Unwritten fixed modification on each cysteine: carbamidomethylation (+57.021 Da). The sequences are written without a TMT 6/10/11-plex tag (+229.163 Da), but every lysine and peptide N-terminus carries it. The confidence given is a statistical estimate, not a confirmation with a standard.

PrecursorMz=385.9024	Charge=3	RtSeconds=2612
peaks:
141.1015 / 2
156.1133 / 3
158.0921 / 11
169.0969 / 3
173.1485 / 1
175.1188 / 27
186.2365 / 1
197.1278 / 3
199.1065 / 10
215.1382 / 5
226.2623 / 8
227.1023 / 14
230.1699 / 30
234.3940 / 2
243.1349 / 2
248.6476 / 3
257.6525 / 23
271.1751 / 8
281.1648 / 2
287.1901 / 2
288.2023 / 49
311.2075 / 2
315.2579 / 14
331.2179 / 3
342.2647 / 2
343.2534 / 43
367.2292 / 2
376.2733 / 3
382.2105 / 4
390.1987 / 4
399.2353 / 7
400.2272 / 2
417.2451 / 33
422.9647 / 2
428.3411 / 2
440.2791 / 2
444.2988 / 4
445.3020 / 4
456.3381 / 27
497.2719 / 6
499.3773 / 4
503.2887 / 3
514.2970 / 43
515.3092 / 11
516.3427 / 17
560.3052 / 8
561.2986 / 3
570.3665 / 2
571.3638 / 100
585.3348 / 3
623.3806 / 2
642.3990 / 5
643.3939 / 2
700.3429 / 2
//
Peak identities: 175.12 [y1], 288.20 [y2], 417.25 [y3], 514.30 [y4], 257.65 [y4²⁺], 585.33 [y5], 343.25 [b1], 456.34 [b2], 571.36 [b3], 642.40 [b4], 158.09 [y1-NH3], 271.18 [y2-NH3], 399.24 [y3-H2O], 497.27 [y4-NH3], 248.65 [y4-H2O²⁺], 315.26 [a1], 428.34 [a2], 141.10 [int. AP-CO], 169.10 [int. AP], 199.11 [int. PE-CO], 215.14 [int. EI-CO], 227.10 [int. PE], 243.13 [int. EI], 230.17 [intact tag]
Possible sequences: {"ILDAPEIR": "99%"}
Modified residues: only the fixed ones
Elemental formula: C49[13C]4H91N12[15N]O15
Calculated monoisotopic mass: 1154.6862 Da
Taxon: Homo sapiens
Observed mass: 1154.685 Da
Order taken from the database: none

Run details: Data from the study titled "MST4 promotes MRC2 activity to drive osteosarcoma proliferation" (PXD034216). The sample originates from Homo sapiens. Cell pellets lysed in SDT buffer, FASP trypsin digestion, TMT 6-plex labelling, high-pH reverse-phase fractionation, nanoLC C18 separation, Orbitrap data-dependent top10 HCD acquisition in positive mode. Sample details: strain: SaOS-2; material: osteosarcoma cells; tmt mix: MST4 overexpression and empty vector control, three replicates each. Cleavage enzyme: trypsin. The peptide ions were fragmented by HCD; the mass spectrometer was Orbitrap Fusion.